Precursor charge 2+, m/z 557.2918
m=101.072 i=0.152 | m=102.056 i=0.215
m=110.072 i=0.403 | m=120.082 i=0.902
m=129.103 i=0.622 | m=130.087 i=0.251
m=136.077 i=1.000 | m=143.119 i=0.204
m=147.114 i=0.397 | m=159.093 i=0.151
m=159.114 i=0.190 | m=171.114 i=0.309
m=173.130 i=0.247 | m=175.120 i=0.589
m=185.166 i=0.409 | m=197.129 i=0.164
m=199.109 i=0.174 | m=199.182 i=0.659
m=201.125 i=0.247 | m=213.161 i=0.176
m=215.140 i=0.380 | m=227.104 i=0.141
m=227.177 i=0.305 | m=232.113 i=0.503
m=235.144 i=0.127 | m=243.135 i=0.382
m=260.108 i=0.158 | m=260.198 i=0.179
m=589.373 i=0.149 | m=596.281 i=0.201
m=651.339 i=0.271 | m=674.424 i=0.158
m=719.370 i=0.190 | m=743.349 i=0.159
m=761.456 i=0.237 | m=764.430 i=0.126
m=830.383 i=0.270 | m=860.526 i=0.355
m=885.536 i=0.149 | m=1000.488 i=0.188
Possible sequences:
  IGLSFSGGGYR (confidence 99%)
Formula: C50H76N14O15
Monoisotopic mass: 1112.5615 Da
Explained intensity: 33%
Backbone bonds with an ion: 7 of 10
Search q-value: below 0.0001
Annotation: 120.082: F immonium; 136.077: Y immonium; 143.119: a(2); 171.114: b(2); 175.120: y(1); 596.281: y(6); 719.370: b(8); 743.349: y(7); 830.383: y(8); 1000.488: y(10)

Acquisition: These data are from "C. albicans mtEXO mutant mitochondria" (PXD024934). The specimen is from Candida albicans. Sample details: material: isolated mitochondria; extract: FASP trypsin digest. Protein digestion was performed with trypsin. Mass spectrometer: LTQ Orbitrap Elite. Fragmentation method: HCD.